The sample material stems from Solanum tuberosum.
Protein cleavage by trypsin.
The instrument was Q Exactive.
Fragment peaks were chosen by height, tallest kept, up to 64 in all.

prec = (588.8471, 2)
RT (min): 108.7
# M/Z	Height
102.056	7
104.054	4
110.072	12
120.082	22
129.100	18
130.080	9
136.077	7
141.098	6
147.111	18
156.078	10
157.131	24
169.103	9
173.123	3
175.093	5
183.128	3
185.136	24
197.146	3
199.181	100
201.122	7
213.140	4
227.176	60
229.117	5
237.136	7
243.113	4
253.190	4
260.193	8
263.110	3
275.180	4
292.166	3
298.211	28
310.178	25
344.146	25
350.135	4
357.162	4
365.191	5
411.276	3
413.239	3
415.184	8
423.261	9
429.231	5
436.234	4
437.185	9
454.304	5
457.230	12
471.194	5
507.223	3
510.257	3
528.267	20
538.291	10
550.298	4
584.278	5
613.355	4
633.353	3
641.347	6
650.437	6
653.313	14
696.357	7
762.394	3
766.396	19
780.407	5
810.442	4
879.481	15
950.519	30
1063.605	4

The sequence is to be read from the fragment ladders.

The neutral mass of the precursor (m/z 588.8471, 2+) is 1175.680 Da.

y fragments, read from the C-terminus, starting with one water and one proton (19.018):
y1 147.111: +128.093 = K
y2 310.178: +163.067 = Y
y3 423.261: +113.083 = L/I
y4 538.291: +115.030 = D
y5 653.313: +115.022 = D
y6 766.396: +113.083 = L/I
y7 879.481: +113.085 = L/I
y8 950.519: +71.038 = A
y9 1063.605: +113.086 = L/I
Last y ion to MH+: 113.08 = L/I

Reading the b ions from the N-terminus, with a proton (1.007) as the start:
b2 227.176: +226.169 = perhaps L/I + L/I
b3 298.211: +71.035 = A

The spectrum matches LLALIDDIYK, whose calculated mass is 1175.680 Da. Telling L from I takes more than these masses.

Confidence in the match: 99%
Peak identities:
m/z 199.181: a2
m/z 227.176: b2
m/z 950.519: y8
m/z 298.211: b3
m/z 310.178: y2
m/z 344.146: internal IDD
m/z 766.396: y6
m/z 147.111: y1
m/z 879.481: y7
m/z 653.313: y5
m/z 457.230: internal LIDD
m/z 538.291: y4
m/z 423.261: y3
m/z 136.077: imm(Y)
m/z 201.122: internal ID-CO
m/z 229.117: internal ID
m/z 1063.605: y9
m/z 292.166: y2-H2O
m/z 413.239: internal ALID